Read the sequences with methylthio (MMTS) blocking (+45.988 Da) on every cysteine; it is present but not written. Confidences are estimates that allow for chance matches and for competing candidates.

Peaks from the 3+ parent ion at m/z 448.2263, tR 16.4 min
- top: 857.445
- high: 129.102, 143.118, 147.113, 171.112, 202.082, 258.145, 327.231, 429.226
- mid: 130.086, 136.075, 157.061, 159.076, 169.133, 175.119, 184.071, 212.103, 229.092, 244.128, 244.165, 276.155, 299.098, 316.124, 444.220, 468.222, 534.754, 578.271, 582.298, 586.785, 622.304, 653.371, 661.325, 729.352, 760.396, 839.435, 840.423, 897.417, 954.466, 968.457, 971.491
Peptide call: VASNNPVNRDEK (confident, 99%)
Modifications: none; Monoisotopic mass: 1341.6637 Da; Mass error: -4.9 ppm; Share of listed intensity explained: 80%; Bond coverage: 9 of 11; Observed mass: 1341.657 Da; Stretches of unproven order: N8-D10
Fragment annotation: 129.102 [y1-H2O] | 130.086 [y1-NH3] | 143.118 [a2] | 147.113 [y1] | 159.076 [internal AS] | 171.112 [b2] | 184.071 [internal SN-H2O] | 202.082 [internal SN] | 212.103 [internal NP] | 229.092 [internal NN] | 258.145 [b3] | 276.155 [y2] | 316.124 [internal SNN] | 429.226 [y7++] | 468.222 [b5-H2O] | 534.754 [y9-NH3++] | 578.271 [y10-NH3++] | 582.298 [internal PVNRD] | 586.785 [y10++] | 622.304 [y11++] | 661.325 [y5] | 760.396 [y6] | 839.435 [y7-H2O] | 840.423 [y7-NH3] | 857.445 [y7] | 954.466 [y8-NH3] | 971.491 [y8]

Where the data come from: Source organism: Marchantia polymorpha. The digest was prepared with trypsin. How were the spectra acquired? On Orbitrap Exploris 480, using HCD.